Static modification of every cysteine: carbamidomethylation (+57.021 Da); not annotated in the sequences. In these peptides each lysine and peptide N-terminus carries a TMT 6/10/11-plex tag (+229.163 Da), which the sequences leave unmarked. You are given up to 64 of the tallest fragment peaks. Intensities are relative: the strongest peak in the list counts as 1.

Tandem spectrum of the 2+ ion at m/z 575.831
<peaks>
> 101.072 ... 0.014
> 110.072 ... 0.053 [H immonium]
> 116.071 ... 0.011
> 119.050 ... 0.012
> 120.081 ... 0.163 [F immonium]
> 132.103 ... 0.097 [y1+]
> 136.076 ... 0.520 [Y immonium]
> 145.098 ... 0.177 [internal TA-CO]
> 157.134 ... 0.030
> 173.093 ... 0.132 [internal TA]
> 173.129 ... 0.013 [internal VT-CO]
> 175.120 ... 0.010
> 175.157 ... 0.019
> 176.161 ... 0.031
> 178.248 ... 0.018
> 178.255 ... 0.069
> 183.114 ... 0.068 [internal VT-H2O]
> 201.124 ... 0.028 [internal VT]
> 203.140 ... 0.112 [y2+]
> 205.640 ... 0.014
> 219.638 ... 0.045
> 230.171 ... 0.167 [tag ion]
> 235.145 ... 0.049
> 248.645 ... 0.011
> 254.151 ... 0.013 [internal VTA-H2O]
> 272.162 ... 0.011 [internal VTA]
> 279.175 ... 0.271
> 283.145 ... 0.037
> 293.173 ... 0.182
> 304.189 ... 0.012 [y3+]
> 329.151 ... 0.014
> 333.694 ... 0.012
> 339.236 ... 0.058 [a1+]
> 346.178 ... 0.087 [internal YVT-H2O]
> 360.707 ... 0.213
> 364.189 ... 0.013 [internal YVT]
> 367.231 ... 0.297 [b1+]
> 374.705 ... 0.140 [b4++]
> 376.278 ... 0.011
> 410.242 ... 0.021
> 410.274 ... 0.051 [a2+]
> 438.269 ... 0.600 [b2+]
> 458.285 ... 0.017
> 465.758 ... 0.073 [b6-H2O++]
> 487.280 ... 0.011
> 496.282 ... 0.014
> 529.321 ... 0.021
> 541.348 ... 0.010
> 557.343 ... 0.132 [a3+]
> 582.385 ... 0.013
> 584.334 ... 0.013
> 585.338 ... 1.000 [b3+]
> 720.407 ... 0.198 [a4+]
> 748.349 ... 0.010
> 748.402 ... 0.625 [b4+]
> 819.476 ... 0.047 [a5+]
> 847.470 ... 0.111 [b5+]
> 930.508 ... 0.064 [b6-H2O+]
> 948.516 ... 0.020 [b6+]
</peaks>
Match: HAFYVTAL
Confidence: firm, 99%
PTMs: only the fixed ones; Explained intensity: 81%; Neutral mass: 1149.647 Da; Peptide ends: one end was not made by the enzyme; Residues the ladder does not order: none

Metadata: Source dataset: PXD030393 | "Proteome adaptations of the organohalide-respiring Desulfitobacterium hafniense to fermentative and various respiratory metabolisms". The sample was taken from Desulfitobacterium hafniense DCB-2. Experimental condition: strain: DCB-2; material: cells; extract: OFF-Gel peptide fraction; fraction: 09. For digestion, trypsin was used. MS2 spectra: HCD, acquired on Orbitrap Fusion Lumos.